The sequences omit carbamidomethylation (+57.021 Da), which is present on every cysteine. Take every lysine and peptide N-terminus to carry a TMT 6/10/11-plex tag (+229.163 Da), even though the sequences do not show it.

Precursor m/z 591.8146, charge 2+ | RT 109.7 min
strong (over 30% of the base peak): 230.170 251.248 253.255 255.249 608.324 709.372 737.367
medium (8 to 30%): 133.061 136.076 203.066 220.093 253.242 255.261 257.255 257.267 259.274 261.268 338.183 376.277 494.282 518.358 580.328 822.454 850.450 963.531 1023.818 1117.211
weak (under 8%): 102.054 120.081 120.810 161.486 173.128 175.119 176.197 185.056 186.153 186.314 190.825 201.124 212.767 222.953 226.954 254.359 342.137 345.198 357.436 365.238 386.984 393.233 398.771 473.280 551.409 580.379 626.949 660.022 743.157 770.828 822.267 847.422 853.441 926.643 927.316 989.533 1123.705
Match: YTNELISN
Assignment confidence: 0.99
Lower-ranked matches: none close
PTMs: only the fixed ones; Monoisotopic mass: 1181.6131 Da; Precursor error: +1.3 ppm; Explained intensity: 49%; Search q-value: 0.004; Observed mass: 1181.615 Da; Residues the ladder does not order: none
Labelled peaks: 102.054 [Imm-E], 133.061 [y1], 136.076 [Imm-Y], 203.066 [y2-NH3], 220.093 [y2], 230.170 [whole tag], 365.238 [a1], 393.233 [b1], 494.282 [b2], 580.328 [a3], 608.324 [b3], 709.372 [a4], 737.367 [b4], 822.454 [a5], 850.450 [b5], 963.531 [b6]

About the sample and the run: The analysed material came from Mytilus galloprovincialis. Sample conditions: material: oocytes; multiplexed conditions: seawater control, DMSO 1.5 M, ethylene glycol 1.5 M, each cryoprotectant with flash freezing or monitored slow freezing; fraction: 2. The proteins had been digested by trypsin. Measured on LTQ Orbitrap Elite.